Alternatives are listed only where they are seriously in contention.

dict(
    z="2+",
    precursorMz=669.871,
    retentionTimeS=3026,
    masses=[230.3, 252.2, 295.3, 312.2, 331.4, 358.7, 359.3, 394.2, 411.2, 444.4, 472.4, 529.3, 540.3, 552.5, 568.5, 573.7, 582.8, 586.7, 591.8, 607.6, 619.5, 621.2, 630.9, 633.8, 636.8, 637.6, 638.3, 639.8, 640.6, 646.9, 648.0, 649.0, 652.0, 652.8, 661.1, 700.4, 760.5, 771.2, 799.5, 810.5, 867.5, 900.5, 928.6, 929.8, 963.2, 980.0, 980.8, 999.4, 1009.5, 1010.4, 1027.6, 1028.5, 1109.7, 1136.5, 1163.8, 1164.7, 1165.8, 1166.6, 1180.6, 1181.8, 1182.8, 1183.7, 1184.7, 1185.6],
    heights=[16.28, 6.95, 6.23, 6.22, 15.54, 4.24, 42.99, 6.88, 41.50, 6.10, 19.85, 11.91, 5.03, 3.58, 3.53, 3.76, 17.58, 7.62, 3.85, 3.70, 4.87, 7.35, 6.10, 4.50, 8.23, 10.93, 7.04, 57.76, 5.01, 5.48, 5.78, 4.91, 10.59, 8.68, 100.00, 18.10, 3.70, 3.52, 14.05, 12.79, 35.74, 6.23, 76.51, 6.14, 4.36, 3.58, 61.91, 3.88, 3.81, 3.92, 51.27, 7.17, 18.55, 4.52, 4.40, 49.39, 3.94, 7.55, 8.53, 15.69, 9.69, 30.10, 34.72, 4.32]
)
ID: [TMT6plex]-ELGGNVEVHR 0.99
Modified residues: a TMT 6/10/11-plex tag on the N-terminus; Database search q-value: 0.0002; Source protein: Transcription elongation factor SPT5 (PAPYR_9632, A0ABQ8U7U9); Species: Paratrimastix pyriformis; Observed mass: 1337.727 Da
Annotation: 295.3 y2-17, 312.2 y2, 331.4 a1, 359.3 b1, 394.2 y3-17, 411.2 y3, 444.4 a2, 472.4 b2, 529.3 b3, 540.3 y4, 568.5 b4-18, 582.8 b9(2+), 661.1 precursor-18(2+), 700.4 b5, 799.5 b6, 810.5 y7, 867.5 y8, 928.6 b7, 980.8 y9, 1027.6 b8, 1028.5 b8 iso1, 1164.7 b9, 1165.8 b9 iso1

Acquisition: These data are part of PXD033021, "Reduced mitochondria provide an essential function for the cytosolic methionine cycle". Sample from Paratrimastix pyriformis. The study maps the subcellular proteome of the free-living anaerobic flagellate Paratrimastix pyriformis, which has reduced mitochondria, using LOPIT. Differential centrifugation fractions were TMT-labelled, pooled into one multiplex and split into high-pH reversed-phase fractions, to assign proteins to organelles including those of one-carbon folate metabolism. Conditions of this sample: material: cells; tmt channels: differential centrifugation subcellular fractions (LOPIT). Proteolytic enzyme: trypsin. MS/MS on Orbitrap Fusion, fragmentation by CID. Fragment m/z values are accurate only to about 0.5.